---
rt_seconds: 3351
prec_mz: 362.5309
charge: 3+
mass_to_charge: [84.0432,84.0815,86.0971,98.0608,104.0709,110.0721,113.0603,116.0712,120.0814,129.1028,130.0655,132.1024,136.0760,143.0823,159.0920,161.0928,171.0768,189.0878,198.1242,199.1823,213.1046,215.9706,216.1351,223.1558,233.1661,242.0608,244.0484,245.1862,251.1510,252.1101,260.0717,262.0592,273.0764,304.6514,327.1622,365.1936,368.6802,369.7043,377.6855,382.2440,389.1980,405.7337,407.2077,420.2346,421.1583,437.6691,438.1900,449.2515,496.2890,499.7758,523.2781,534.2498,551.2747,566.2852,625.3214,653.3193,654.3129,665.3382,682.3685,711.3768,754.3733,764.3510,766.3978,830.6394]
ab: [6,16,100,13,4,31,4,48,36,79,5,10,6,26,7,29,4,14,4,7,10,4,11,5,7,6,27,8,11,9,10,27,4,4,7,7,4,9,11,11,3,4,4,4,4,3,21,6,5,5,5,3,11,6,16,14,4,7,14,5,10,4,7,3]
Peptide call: STSKWNHLL
Probability correct: 99%
Modified residues: none
Molecular formula: C49H76N14O14
Calculated monoisotopic mass: 1084.5665 Da
Intensity explained: 39%
Bond coverage: 8 of 8
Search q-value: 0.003
Taxon: Homo sapiens
Fragment assignments:
K-NH3 immonium	84.0815
L/I immonium	86.0971
H immonium	110.0721
y1	132.1024
W immonium	159.0920
a2	161.0928
b2-H2O	171.0768
b2	189.0878
y2	245.1862
internal NHL	365.1936
y3	382.2440
y6(2+)	405.7337
internal WNH	438.1900
y7(2+)	449.2515
y4	496.2890
y8(2+)	499.7758
internal WNHL	551.2747
internal KWNH	566.2852
y5-NH3	665.3382
y5	682.3685

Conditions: The origin of the sample is Homo sapiens. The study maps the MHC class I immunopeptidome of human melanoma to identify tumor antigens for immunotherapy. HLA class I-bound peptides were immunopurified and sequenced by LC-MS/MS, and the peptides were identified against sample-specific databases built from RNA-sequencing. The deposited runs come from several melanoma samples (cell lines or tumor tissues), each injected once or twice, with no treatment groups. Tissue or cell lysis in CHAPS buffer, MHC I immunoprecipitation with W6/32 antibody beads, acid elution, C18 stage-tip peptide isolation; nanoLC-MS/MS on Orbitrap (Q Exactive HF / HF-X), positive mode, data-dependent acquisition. Sample conditions: extract: MHC class I immunoprecipitated peptides. Was there a digestion step? No, the peptides were measured without protease treatment.